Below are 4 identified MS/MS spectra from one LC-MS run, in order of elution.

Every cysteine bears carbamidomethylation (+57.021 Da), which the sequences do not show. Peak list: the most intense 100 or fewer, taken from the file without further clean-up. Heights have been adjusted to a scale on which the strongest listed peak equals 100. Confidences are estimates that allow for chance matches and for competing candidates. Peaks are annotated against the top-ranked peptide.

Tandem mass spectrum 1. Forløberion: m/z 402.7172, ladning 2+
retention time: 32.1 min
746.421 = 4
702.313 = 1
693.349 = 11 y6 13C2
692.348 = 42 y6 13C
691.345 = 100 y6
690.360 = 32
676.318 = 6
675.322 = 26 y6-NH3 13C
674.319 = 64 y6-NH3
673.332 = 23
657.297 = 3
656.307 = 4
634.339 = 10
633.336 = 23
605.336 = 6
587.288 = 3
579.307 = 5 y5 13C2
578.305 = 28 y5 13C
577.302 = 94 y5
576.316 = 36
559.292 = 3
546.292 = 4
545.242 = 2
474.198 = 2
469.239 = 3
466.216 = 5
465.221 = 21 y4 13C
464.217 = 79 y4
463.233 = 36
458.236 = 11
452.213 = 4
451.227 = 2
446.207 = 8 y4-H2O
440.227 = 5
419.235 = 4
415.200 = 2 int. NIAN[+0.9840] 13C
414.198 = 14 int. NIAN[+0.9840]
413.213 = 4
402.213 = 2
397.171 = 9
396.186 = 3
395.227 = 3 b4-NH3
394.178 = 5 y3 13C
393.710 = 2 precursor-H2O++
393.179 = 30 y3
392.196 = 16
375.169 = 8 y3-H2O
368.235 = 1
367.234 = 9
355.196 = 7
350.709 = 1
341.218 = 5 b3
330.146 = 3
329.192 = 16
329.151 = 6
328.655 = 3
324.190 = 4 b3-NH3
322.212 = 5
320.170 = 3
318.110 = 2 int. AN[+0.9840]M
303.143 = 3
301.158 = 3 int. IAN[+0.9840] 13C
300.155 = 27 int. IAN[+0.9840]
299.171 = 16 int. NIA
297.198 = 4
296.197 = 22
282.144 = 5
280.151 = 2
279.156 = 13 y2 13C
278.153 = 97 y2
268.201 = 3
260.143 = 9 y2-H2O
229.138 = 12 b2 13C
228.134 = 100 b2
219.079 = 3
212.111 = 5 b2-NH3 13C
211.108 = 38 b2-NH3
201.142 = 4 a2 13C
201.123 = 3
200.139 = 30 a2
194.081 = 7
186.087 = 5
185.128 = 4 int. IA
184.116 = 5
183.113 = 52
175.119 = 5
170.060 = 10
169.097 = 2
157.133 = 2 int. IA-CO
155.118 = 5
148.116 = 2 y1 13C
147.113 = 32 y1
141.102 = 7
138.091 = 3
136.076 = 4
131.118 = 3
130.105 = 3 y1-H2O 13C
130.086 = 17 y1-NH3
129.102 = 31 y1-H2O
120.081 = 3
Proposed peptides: {"LNIAN[+0.9840]MK": 0.99}
Monoisotopic mass: 803.4211 Da | Cleavages seen: 6 of 6

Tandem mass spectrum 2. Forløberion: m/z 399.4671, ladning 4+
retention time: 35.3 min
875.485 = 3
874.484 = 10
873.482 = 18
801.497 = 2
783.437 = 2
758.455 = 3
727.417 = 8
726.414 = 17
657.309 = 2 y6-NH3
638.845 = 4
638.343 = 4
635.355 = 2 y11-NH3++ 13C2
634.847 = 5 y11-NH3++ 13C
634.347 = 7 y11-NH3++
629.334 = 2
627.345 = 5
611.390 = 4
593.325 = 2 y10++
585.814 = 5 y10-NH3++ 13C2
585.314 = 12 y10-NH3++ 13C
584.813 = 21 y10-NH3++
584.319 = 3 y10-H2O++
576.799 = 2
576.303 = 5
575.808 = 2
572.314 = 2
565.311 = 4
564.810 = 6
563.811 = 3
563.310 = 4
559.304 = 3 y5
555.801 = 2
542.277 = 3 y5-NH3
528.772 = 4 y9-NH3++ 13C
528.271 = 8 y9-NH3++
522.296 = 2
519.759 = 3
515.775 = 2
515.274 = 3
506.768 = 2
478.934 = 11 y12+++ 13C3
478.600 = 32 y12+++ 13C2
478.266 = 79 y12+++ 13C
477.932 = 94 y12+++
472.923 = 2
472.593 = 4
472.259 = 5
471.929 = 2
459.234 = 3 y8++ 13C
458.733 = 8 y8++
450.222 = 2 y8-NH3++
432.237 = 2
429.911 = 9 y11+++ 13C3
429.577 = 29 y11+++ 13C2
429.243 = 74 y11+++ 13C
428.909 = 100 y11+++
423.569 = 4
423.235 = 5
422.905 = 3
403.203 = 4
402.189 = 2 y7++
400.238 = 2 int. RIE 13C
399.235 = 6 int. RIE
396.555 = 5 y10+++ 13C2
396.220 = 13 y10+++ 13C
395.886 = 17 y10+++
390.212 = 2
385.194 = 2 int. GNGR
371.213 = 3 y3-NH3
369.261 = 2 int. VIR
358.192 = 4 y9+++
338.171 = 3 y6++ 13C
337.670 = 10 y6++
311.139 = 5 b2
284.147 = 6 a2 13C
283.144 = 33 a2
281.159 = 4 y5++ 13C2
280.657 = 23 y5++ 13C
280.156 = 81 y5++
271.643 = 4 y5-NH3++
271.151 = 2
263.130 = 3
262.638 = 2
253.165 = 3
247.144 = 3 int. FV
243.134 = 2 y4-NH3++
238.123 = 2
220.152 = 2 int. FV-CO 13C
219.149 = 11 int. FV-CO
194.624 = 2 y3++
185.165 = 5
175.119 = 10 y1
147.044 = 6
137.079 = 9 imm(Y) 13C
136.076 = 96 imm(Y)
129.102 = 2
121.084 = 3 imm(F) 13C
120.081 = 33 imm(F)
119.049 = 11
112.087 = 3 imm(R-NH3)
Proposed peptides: {"YFVIRIEDGNGRR": 0.99}
Monoisotopic mass: 1593.8376 Da | Cleavages seen: 10 of 12

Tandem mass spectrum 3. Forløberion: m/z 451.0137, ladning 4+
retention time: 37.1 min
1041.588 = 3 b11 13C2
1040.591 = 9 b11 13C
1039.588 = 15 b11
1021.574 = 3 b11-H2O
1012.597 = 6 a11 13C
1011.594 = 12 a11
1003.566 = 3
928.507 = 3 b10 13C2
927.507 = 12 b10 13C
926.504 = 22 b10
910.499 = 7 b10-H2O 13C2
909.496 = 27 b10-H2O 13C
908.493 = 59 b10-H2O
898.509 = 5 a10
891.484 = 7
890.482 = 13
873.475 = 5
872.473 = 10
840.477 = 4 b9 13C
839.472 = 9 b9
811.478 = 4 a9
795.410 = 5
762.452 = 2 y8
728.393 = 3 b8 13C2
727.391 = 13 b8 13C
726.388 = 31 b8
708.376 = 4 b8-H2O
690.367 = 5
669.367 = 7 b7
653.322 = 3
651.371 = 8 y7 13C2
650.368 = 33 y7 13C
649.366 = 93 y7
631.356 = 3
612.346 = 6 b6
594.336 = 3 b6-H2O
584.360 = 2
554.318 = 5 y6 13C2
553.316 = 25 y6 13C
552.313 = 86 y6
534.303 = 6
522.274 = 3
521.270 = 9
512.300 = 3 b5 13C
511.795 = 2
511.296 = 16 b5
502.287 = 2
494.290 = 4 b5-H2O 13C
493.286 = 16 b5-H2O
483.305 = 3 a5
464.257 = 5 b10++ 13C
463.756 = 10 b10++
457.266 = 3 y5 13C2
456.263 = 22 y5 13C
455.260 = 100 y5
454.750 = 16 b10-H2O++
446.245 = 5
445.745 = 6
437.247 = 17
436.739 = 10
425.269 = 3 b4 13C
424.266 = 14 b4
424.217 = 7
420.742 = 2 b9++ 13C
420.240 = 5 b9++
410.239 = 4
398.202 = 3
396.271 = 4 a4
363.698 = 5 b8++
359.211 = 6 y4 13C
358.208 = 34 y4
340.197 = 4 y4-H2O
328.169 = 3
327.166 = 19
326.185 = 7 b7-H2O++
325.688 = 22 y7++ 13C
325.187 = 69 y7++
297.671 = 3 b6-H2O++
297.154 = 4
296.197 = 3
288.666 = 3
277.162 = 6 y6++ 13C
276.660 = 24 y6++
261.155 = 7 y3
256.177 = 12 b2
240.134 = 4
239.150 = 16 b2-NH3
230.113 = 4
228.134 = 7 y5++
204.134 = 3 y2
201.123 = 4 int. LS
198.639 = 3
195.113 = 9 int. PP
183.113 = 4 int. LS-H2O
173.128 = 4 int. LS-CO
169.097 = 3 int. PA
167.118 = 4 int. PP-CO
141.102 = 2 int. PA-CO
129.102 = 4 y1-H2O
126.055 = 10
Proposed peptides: {"VRPASTGGLSLLPPPPGGK": 0.99}
Monoisotopic mass: 1800.0258 Da | Cleavages seen: 15 of 18

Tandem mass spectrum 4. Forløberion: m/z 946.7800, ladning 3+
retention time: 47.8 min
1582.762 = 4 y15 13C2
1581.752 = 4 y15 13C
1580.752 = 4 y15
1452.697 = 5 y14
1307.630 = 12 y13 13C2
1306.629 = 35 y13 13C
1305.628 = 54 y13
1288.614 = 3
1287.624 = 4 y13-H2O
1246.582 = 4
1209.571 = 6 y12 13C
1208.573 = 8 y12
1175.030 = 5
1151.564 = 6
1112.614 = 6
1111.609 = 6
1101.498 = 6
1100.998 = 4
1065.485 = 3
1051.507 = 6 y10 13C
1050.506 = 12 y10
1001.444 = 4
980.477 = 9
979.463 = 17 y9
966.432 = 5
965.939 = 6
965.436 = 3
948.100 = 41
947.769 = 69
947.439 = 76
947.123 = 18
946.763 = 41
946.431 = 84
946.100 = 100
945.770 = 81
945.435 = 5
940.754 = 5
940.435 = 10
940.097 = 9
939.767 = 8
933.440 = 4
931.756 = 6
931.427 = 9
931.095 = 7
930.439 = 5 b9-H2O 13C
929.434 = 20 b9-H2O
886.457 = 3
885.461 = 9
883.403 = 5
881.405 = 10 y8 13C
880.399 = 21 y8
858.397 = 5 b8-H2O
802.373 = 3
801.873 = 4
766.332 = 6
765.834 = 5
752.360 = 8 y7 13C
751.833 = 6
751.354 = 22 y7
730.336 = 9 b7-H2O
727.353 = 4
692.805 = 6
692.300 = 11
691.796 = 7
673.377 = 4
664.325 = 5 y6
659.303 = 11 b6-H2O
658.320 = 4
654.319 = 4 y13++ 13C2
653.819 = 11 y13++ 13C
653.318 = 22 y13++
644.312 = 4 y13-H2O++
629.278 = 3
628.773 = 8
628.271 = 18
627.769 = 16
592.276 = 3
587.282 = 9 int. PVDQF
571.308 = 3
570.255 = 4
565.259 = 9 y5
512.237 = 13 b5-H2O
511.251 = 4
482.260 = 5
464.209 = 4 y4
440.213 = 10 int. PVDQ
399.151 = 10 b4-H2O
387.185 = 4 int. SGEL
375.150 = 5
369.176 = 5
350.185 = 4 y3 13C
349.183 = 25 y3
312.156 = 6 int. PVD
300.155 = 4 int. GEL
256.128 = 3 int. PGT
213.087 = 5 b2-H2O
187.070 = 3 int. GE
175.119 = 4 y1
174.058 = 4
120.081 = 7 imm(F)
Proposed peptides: {"[+42.0106]-TSGELFAQAPVDQFPGTAVESVTDSSR": 0.90}
Monoisotopic mass: 2837.3355 Da | Cleavages seen: 13 of 26

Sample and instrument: The sample material stems from Homo sapiens. The digestion used trypsin. Precursors were fragmented using HCD.